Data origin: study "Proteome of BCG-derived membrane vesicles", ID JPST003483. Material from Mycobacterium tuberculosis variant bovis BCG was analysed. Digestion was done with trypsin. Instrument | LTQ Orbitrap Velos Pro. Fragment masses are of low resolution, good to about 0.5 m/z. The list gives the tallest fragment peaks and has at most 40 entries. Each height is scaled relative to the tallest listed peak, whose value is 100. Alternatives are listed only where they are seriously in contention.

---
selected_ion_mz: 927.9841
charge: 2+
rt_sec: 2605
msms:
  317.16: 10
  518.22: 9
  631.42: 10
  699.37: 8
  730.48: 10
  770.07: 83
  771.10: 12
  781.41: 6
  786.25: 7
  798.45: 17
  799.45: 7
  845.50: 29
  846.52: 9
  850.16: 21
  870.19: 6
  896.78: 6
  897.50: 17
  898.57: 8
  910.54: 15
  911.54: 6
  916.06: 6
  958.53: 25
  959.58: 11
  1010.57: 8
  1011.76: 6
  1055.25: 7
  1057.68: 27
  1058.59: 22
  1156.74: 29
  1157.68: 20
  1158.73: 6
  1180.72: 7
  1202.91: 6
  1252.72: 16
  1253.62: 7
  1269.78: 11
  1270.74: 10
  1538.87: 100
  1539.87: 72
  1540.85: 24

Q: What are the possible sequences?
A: [Carbamidomethyl]-VC[Carbamidomethyl]PGDIVVLDVLDLDR - 0.85

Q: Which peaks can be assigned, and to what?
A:
b2 317.16
y4 518.22
y5 631.42
b6 699.37
y6 730.48
y14(2+) 770.07
b7-NH3 781.41
b7 798.45
b7 M+1 799.45
y7 845.50
y7 M+1 846.52
y15(2+) 850.16
b8 897.50
b8 M+1 898.57
y8 958.53
y8 M+1 959.58
b9 1010.57
b9 M+1 1011.76
y9 1057.68
y9 M+1 1058.59
y10 1156.74
y10 M+1 1157.68
y11-NH3 1252.72
y11-NH3 M+1 1253.62
y11 1269.78
y11 M+1 1270.74
y14 1538.87
y14 M+1 1539.87